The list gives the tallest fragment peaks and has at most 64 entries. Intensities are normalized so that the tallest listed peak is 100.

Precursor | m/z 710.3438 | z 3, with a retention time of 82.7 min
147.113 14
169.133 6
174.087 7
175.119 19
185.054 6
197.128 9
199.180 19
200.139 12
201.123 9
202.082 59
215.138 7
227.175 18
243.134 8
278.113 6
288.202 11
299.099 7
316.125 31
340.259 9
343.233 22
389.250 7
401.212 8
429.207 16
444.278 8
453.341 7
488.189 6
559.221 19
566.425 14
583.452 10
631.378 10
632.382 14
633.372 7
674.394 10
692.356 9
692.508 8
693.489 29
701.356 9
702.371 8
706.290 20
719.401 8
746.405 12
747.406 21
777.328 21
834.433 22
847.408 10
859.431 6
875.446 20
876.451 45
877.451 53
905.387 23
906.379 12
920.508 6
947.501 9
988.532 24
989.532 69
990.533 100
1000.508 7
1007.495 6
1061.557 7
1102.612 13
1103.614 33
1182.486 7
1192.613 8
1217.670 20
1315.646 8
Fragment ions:
147.113 → y1
343.233 → y3
444.278 → y4
719.401 → y6
834.433 → y7
1061.557 → y9
488.189 → b5
559.221 → b6
706.290 → b7
777.328 → b8
905.387 → b9
1182.486 → b11
702.371 → y6-NH3
Call: EGAAHAFAQYNLDQFTPVK, carrying a sodium ion in place of a proton (+21.982 Da) at an undetermined site
Estimated probability: 90%
Protein match: F-actin-capping protein subunit alpha-2 (Capza2, P47754)
Species: Mus musculus
Measured neutral mass: 2128.010 Da

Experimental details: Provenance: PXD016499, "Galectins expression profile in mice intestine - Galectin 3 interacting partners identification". The analysed material came from Mus musculus. Sample details: strain: C57BL/6; material: jejunum enterocytes. The protease used was trypsin. The data were collected using HCD fragmentation.